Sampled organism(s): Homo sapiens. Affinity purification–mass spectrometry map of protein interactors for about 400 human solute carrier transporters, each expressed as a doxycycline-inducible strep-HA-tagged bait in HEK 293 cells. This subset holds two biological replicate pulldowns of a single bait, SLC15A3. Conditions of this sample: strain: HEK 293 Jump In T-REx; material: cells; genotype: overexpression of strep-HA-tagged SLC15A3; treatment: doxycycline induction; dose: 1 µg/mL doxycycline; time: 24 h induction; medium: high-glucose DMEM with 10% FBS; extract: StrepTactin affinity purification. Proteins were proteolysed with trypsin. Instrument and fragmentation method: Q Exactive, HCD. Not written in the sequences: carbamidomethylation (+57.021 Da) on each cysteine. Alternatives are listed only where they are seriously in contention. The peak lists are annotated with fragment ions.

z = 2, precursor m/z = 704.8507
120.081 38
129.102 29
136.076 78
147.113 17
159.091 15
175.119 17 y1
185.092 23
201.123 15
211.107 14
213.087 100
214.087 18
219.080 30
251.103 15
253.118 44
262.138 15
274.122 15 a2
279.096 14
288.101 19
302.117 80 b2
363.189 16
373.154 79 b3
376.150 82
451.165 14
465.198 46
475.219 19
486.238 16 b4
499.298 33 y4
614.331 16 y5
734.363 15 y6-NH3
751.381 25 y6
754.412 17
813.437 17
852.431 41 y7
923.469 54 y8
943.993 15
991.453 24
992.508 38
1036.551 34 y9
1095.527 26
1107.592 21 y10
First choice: [+27.9949]-CLALATHDNPLR
Certainty: 80%
Also possible: something unlisted (20%)